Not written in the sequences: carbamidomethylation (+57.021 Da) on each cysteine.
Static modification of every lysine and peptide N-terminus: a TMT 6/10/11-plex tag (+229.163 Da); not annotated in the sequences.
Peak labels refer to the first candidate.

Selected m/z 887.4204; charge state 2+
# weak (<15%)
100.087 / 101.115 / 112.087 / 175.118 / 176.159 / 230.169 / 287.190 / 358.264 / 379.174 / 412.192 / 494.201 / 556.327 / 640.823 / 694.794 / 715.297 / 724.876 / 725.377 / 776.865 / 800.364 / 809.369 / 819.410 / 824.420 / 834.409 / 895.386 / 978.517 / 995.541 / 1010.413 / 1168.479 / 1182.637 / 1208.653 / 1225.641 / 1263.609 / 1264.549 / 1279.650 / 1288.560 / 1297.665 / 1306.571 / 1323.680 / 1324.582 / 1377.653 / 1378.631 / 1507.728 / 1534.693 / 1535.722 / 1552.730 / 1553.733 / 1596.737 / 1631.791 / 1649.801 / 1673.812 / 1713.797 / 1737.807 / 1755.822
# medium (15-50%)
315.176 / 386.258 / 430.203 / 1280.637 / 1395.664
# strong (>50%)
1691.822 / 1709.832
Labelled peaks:
y1 +R 175.118
y3 +GM[Oxidation] 379.174
y4 +D 494.201
y13²⁺ 694.794
b1 +G 287.190
b2 +V 386.258
b4 +P[Oxidation]G 556.327
b8 995.541
b11 +P[Oxidation]GD 1280.637
b11²⁺ 640.823
b12 +D 1395.664
b14²⁺ +GM[Oxidation] 800.364
y3-CH4SO 315.176
y4-CH4SO 430.203
y7-CH4SO 715.297
y13-CH4SO 1324.582
b8-NH3 978.517
b11-NH3 1263.609
b12-H2O 1377.653
b12-NH3 1378.631
b14-CH4SO 1535.722
a2 358.264
immonium R-NH3 112.087
cleaved tag 230.169
Sequences that fit:
1. GVP[Oxidation]GP[Oxidation]P[Oxidation]GRP[Oxidation]GDDGM[Oxidation]R | moderate, 75%

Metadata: Sample organism: Nematostella vectensis. Sample conditions: material: decellularized mesoglea (extracellular matrix). Cleaved with trypsin. Data acquired on Q Exactive.